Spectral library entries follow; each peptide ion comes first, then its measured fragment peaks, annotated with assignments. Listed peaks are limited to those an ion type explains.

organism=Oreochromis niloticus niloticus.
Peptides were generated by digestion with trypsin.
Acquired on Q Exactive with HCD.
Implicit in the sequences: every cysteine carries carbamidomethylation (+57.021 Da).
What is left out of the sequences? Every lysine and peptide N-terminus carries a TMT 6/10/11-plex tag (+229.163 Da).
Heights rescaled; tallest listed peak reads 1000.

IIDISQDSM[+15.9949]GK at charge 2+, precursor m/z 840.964
230.170: 1000 = whole tag, 315.259: 190 = a1, 343.254: 381 = b1, 376.275: 255 = y1, 433.298: 127 = y2,
456.338: 120 = b2, 516.336: 50 = y3-64, 571.365: 377 = b3, 603.366: 161 = y4-64, 684.449: 78 = b4,
718.395: 56 = y5-64, 771.481: 52 = b5, 808.966: 599 = parent-64(2+), 933.483: 80 = y7-64, 1014.569: 74 = b7,
1161.595: 59 = y9-64
Reliability: near certain, 99%

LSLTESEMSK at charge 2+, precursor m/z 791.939
230.170: 1000 = whole tag, 315.259: 141 = a1, 343.254: 217 = b1, 376.275: 364 = y1, 430.286: 123 = b2,
463.308: 111 = y2, 543.371: 63 = b3, 594.349: 64 = y3, 644.408: 76 = b4, 755.459: 69 = b5-18,
773.466: 99 = b5, 810.421: 57 = y5, 989.531: 70 = b7, 1040.507: 71 = y7, 1240.629: 85 = y9
Reliability: near certain, 99%